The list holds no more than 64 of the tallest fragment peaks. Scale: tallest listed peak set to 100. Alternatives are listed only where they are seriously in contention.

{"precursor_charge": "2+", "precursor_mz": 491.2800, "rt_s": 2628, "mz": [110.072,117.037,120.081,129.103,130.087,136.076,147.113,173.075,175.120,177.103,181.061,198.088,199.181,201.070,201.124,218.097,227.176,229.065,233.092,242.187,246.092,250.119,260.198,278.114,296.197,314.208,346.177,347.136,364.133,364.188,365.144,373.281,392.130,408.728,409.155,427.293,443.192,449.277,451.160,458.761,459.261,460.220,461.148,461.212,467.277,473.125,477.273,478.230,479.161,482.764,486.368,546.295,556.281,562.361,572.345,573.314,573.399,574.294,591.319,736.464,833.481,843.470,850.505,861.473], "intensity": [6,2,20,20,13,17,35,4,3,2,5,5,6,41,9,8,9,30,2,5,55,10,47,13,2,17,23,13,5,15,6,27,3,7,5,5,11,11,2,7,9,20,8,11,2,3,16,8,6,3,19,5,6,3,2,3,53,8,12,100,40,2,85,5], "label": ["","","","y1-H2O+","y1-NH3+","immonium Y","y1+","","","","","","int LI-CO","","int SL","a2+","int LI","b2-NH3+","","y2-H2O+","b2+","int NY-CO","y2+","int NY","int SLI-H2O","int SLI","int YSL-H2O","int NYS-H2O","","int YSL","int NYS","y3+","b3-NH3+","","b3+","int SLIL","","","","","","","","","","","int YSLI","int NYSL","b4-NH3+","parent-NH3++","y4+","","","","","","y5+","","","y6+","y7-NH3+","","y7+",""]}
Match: MNYSLILK 90%
Calculated monoisotopic mass: 980.5365 Da
Precursor mass error: +9.1 ppm
Cleavages seen: 7 of 7
Order not fixed by the main ion series: none

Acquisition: Species: Homo sapiens. Fragmentation: HCD.